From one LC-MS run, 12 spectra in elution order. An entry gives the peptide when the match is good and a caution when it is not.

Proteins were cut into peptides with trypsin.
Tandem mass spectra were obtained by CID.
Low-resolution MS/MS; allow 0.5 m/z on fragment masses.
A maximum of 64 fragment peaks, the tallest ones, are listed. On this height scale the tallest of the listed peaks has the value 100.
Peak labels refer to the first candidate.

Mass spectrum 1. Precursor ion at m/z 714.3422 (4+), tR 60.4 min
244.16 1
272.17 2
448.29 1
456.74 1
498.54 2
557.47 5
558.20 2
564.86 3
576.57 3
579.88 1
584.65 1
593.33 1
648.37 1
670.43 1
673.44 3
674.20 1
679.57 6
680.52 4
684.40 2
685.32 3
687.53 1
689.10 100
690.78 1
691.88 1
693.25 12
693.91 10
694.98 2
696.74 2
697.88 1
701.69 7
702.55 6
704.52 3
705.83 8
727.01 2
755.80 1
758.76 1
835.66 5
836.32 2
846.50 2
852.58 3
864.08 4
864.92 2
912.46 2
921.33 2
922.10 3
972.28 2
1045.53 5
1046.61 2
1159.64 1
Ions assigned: -
Best match: none found

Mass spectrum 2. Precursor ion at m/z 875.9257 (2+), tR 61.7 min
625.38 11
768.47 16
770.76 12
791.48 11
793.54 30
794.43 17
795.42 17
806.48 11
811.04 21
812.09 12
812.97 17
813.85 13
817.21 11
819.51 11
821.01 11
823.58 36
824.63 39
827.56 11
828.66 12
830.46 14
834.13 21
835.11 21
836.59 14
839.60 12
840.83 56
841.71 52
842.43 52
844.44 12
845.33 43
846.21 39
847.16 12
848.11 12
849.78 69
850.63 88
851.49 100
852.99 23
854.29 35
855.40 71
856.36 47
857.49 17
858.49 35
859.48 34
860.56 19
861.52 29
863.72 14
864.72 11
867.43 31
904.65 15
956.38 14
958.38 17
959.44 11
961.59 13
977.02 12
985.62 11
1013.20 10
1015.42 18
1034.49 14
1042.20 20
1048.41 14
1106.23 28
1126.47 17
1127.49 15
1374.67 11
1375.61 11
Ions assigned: -
Best match: unassigned

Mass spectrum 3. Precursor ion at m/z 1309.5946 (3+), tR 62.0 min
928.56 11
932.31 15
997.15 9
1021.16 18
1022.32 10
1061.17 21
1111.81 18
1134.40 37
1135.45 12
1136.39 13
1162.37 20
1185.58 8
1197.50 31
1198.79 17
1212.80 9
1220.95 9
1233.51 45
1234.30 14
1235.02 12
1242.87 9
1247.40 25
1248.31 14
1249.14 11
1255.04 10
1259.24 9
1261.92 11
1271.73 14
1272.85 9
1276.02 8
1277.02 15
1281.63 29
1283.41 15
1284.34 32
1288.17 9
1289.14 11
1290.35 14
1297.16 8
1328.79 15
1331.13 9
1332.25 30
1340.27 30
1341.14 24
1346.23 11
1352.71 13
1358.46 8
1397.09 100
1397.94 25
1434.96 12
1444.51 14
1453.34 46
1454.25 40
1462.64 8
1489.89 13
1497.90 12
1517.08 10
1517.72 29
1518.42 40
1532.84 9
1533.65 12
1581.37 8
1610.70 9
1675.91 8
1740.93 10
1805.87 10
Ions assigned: 1021.16 (y(9)) | 1134.40 (y(10)) | 1247.40 (y(11)) | 997.15 (b(16) 2+) | 1111.81 (b(18) 2+) | 1162.37 (b(19) 2+) | 1233.51 (b(21) 2+) | 1284.34 (b(22) 2+) | 1397.09 (b(24) 2+) | 1453.34 (b(25) 2+) | 1517.72 (b(26) 2+) | 1610.70 (b(28) 2+) | 1462.64 (b(12)-NH3) | 1444.51 (y(13)-NH3 or b(25)-H2O 2+) | 1805.87 (y(17) or y(31)-H2O 2+) | 1022.32 (y(9) M+1) | 1135.45 (y(10) M+1) | 1248.31 (y(11) M+1)
Best match: RAAC(+57.02)EQLHQ(+0.98)QQQQQQEETTAATLLLQGEEEGEED
Probability correct: 0.10
Also possible: RAAC(+57.02)EQLHQQ(+0.98)QQQQQEETTAATLLLQGEEEGEED - 0.10; RAAC(+57.02)EQ(+0.98)LHQQQQQQQEETTAATLLLQGEEEGEED - 0.10; RAAC(+57.02)EQLHQQQQ(+0.98)QQQEETTAATLLLQGEEEGEED - 0.10; anything else - 0.60

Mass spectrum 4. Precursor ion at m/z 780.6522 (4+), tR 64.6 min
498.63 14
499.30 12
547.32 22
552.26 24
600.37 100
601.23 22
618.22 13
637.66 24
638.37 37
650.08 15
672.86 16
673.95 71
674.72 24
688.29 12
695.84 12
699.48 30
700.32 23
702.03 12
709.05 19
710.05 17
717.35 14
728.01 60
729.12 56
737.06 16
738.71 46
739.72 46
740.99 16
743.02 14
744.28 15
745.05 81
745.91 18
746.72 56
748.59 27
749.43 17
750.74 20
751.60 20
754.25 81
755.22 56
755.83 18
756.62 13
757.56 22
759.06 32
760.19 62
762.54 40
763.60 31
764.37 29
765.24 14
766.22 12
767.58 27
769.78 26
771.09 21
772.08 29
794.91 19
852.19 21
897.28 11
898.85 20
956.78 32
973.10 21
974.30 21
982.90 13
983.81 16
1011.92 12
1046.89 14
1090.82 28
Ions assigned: 709.05 (y(14) 2+) | 794.91 (y(16) 2+) | 973.10 (y(19) 2+) | 699.48 (b(6)) | 852.19 (b(15) 2+)
Best match: SRIVENLQSFNEITAMTGDGVNDAPALKK with an M+1 precursor
Probability correct: 0.45
Also possible: anything else - 0.55

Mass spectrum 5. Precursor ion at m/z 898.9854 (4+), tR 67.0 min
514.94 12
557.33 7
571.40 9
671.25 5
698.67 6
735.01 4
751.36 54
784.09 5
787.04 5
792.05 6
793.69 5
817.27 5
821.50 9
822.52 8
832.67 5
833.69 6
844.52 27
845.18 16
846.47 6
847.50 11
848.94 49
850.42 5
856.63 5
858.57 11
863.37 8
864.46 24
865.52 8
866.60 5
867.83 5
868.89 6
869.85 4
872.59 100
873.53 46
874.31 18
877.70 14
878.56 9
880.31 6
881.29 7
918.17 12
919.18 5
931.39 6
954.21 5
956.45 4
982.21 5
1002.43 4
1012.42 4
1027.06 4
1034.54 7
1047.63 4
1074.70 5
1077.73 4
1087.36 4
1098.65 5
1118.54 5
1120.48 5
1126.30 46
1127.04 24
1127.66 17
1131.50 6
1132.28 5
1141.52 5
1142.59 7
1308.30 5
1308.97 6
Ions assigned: 918.17 (y(16) 2+) | 1027.06 (y(18) 2+) | 1077.73 (y(19) 2+) | 1126.30 (y(20) 2+) | 751.36 (y(20) 3+) | 821.50 (y(22) 3+) | 1308.30 (y(24) 2+) | 872.59 (y(24) 3+) | 1074.70 (b(11)) | 1127.04 (b(23) 2+) | 571.40 (b(6)-H2O)
Best match: LSPPPPPPPPPGPLPTFAPVINAEPQRPLEQESK with an M+1 precursor
Probability correct: 0.30
Also possible: anything else - 0.70

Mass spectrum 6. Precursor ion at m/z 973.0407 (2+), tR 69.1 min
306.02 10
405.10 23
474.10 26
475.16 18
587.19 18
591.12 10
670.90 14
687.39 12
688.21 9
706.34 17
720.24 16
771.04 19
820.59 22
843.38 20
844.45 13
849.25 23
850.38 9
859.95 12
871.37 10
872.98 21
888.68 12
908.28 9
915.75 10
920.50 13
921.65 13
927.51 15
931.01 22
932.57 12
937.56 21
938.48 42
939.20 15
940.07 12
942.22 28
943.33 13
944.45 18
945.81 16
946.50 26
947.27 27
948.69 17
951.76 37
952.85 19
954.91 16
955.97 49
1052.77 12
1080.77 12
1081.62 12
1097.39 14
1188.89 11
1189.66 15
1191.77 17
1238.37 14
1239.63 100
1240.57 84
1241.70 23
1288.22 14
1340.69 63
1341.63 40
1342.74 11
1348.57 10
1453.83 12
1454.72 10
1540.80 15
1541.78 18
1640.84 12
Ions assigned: 475.16 (y(4)) | 687.39 (y(6)) | 843.38 (y(8)) | 1239.63 (y(12)) | 1340.69 (y(13)) | 670.90 (y(13) 2+) | 1453.83 (y(14)) | 1540.80 (y(15)) | 771.04 (y(15) 2+) | 820.59 (y(16) 2+) | 306.02 (b(2)) | 405.10 (b(3)) | 706.34 (b(6)) | 474.10 (b(4)-H2O) | 587.19 (b(5)-H2O) | 844.45 (y(8) M+1) | 1240.57 (y(12) M+1) | 1341.63 (y(13) M+1) | 1454.72 (y(14) M+1) | 1541.78 (y(15) M+1)
Best match: (+57.02)-TFVSITPAEVGVLVGKDR
Probability correct: 0.65
Also possible: anything else - 0.35

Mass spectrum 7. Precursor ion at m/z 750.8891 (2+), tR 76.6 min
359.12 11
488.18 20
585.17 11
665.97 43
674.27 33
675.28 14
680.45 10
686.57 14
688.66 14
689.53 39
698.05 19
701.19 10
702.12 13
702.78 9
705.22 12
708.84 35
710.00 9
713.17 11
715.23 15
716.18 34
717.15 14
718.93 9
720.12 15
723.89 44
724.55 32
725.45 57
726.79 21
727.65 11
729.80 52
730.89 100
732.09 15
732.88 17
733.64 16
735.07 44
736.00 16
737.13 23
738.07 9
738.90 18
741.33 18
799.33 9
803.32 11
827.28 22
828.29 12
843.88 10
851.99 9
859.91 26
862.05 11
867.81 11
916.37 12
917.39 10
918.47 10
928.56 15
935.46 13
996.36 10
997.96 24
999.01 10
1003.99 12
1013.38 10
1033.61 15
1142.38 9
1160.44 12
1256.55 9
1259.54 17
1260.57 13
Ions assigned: 359.12 (y(3)) | 488.18 (y(4)) | 674.27 (y(5)) | 803.32 (y(6)) | 916.37 (y(7)) | 1160.44 (y(9)) | 1259.54 (y(10)) | 585.17 (b(5)) | 827.28 (b(7)) | 1013.38 (b(8)) | 1142.38 (b(9)) | 799.33 (a(7)) | 675.28 (y(5) M+1) | 828.29 (b(7) M+1) | 1260.57 (y(10) M+1)
Best match: (+57.02)-ALVDELEWEIAR
Probability correct: 0.35
Also possible: anything else - 0.65

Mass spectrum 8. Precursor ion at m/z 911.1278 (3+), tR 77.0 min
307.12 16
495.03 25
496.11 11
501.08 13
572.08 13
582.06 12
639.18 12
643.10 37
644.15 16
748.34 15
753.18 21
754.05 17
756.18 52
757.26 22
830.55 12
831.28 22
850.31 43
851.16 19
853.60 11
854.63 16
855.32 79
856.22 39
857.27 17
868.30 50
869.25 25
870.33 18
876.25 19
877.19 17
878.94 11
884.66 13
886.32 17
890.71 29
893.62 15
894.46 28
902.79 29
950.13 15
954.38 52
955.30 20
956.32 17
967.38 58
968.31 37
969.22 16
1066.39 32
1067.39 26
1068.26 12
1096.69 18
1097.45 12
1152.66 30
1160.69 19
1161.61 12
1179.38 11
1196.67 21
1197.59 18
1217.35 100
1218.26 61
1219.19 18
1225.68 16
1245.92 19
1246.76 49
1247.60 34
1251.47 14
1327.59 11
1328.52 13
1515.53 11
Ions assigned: 748.34 (y(6)) | 967.38 (y(17) 2+) | 1096.69 (y(19) 2+) | 1160.69 (y(20) 2+) | 1217.35 (y(21) 2+) | 854.63 (y(22) 3+)
Best match: (+57.02)-LQIQC(+57.02)VVEDDKVGTDLLEEEITK
Probability correct: 0.35
Also possible: anything else - 0.65

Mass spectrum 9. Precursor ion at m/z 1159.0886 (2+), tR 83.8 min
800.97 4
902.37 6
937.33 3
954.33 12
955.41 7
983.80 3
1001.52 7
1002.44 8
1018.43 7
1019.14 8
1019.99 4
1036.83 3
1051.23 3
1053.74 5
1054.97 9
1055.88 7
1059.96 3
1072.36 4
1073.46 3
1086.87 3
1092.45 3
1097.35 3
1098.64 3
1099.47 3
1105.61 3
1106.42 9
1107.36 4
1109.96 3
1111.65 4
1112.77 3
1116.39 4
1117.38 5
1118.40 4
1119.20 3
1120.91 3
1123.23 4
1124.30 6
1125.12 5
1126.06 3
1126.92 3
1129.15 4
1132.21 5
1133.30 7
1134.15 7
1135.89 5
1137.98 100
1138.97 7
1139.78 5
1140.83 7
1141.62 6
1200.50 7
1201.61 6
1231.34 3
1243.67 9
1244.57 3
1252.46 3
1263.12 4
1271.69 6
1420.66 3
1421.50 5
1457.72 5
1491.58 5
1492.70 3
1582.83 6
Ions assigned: 902.37 (y(9)) | 1001.52 (y(10)) | 1200.50 (y(13)) | 954.33 (b(9)) | 1117.38 (b(10)) | 937.33 (b(9)-NH3) | 1099.47 (b(10)-H2O) | 955.41 (b(9) M+1) | 1118.40 (b(10) M+1)
Best match: (+57.02)-SINPDEAVAYGAAVQAAILSGDK
Probability correct: 0.35
Also possible: anything else - 0.65

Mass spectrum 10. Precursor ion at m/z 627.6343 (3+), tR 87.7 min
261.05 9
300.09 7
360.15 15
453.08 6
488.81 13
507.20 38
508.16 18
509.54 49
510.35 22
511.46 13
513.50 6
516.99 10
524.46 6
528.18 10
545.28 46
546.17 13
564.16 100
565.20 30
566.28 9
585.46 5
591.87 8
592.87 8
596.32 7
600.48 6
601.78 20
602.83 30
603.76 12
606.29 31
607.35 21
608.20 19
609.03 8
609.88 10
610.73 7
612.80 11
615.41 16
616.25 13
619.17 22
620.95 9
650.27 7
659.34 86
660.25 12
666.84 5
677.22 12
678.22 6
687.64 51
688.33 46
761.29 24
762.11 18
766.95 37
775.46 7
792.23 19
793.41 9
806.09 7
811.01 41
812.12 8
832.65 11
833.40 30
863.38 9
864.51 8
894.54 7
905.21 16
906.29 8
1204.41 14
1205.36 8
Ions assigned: 261.05 (y(2)) | 360.15 (y(3)) | 507.20 (y(4)) | 564.16 (y(5)) | 792.23 (y(7)) | 863.38 (y(8)) | 488.81 (y(9) 2+) | 666.84 (y(12) 2+) | 806.09 (b(6)) | 905.21 (b(7)) | 453.08 (b(7) 2+) | 509.54 (b(8) 2+) | 545.28 (b(9) 2+) | 1204.41 (b(10)) | 659.34 (b(11) 2+) | 687.64 (b(12) 2+) | 761.29 (b(13) 2+) | 811.01 (b(14) 2+) | 650.27 (b(11)-H2O 2+) | 602.83 (y(11) 2+ or b(10) 2+) | 677.22 (y(6) or b(5)) | 565.20 (y(5) M+1) | 793.41 (y(7) M+1) | 906.29 (b(7) M+1) | 1205.36 (b(10) M+1)
Best match: C(+57.02)DLC(+57.02)QEVLADIGFVKN
Probability correct: 0.99
Also possible: -

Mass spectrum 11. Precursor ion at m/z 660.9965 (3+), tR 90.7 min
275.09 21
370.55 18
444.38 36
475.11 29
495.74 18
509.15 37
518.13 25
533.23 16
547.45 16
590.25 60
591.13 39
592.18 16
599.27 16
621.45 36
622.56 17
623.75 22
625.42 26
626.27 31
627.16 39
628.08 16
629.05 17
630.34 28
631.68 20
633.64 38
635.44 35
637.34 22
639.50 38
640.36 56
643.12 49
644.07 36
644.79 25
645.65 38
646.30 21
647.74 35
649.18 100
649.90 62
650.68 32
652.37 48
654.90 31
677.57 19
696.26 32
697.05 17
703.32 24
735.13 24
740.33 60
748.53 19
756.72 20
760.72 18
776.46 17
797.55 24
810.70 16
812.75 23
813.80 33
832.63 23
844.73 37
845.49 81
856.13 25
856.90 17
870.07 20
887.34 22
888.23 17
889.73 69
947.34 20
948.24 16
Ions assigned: -
Best match: unknown

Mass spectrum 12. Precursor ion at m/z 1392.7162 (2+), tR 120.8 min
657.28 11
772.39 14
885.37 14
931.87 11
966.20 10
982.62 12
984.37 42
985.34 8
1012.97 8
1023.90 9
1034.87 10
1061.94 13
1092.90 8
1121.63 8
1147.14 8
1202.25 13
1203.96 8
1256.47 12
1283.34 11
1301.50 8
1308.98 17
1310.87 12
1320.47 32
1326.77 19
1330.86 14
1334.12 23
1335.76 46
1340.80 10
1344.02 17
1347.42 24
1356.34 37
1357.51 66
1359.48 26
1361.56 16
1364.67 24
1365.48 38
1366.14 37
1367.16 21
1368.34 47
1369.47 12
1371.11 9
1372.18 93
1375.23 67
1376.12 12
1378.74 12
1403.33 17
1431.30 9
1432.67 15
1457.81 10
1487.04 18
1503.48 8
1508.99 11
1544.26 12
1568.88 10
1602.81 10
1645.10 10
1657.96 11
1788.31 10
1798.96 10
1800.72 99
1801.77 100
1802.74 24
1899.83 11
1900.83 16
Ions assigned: 1503.48 (y(13)) | 1800.72 (y(16)) | 1899.83 (y(17)) | 657.28 (b(6)) | 772.39 (b(7)) | 885.37 (b(8)) | 984.37 (b(9)) | 1092.90 (b(20) 2+) | 966.20 (b(9)-H2O) | 985.34 (b(9) M+1) | 1801.77 (y(16) M+1)
Best match: N(+0.98)LSDLIDLVPSLC(+57.02)EDLLSSVDQPLK
Probability correct: 0.30
Also possible: anything else - 0.70